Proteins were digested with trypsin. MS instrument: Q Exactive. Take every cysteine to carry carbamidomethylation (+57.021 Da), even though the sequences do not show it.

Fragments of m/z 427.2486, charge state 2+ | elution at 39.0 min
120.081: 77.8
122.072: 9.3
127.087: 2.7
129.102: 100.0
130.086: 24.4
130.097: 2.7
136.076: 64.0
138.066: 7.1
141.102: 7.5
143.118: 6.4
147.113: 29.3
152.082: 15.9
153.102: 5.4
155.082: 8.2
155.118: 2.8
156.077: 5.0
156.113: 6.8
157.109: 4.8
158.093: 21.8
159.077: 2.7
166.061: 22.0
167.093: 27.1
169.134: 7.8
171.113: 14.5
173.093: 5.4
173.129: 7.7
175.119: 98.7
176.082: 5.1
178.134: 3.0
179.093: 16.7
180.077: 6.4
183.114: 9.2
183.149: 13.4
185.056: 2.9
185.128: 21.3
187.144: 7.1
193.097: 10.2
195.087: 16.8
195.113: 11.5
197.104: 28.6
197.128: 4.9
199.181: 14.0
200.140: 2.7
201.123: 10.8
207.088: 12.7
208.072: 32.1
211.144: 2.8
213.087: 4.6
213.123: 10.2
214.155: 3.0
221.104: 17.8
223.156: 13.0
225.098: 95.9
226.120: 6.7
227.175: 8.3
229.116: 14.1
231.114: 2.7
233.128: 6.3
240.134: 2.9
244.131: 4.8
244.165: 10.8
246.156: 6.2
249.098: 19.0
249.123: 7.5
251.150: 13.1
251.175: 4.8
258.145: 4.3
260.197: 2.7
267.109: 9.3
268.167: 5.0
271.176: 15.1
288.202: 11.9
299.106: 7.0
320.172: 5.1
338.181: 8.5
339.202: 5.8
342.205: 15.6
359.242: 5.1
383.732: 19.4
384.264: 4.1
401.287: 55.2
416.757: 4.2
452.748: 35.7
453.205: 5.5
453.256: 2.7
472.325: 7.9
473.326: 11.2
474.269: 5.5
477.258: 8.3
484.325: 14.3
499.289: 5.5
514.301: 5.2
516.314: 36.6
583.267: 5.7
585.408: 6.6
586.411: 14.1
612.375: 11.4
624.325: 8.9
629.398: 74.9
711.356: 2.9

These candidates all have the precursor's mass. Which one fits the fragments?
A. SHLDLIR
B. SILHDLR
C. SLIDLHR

The answer is A, SHLDLIR.

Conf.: 99%
Interpreted peaks: 175.119: y1 | 288.202: y2 | 401.287: y3 | 516.314: y4 | 629.398: y5 | 383.732: y6²⁺ | 225.098: b2 | 338.181: b3 | 453.205: b4 | 157.109: y1-H2O | 158.093: y1-NH3 | 271.176: y2-NH3 | 384.264: y3-NH3 | 499.289: y4-NH3 | 612.375: y5-NH3 | 207.088: b2-H2O | 320.172: b3-H2O | 197.104: a2 | 342.205: int. LDL